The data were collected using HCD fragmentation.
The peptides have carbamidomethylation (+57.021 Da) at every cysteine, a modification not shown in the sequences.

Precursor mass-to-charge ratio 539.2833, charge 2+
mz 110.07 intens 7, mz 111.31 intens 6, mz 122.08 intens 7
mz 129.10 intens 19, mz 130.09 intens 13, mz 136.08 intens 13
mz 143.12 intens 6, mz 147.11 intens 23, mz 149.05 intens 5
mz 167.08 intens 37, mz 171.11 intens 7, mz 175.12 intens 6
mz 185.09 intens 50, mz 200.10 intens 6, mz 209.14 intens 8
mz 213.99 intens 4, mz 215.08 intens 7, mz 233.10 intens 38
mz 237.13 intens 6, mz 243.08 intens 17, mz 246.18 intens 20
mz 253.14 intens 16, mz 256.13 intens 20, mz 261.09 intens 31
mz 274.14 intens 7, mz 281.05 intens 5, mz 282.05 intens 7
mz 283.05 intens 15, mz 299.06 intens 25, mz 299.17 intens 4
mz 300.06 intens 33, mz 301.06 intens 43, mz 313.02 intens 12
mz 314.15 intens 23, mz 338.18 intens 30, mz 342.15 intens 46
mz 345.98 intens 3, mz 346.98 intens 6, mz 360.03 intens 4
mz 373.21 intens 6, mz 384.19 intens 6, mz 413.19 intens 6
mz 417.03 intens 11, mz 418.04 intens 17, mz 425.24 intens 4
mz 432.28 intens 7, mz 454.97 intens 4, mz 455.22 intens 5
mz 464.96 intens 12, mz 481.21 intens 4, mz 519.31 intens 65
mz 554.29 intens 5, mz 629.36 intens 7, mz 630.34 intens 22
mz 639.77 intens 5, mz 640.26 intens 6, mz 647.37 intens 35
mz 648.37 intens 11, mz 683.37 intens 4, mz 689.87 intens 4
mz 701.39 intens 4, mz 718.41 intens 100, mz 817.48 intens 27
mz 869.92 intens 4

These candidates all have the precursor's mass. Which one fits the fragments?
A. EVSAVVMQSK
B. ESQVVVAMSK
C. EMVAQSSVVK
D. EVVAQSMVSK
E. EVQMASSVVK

C = EMVAQSSVVK. Matched b and y ion counts: 1 for A, 1 for B, 8 for C, 1 for D and 4 for E.

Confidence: secure, 99%
Fragment annotation: y1-H2O = 129.10 | y1-NH3 = 130.09 | VA-CO internal = 143.12 | y1 = 147.11 | VA internal = 171.11 | AQ internal = 200.10 | a2 = 233.10 | b2-H2O = 243.08 | y2 = 246.18 | SSV-H2O internal = 256.13 | b2 = 261.09 | SSV internal = 274.14 | VAQ internal = 299.17 | b3-H2O = 342.15 | SSVV internal = 373.21 | b4-H2O = 413.19 | y4 = 432.28 | y5 = 519.31 | y6-H2O = 629.36 | y6-NH3 = 630.34 | y6 = 647.37 | y7-NH3 = 701.39 | y7 = 718.41 | y8 = 817.48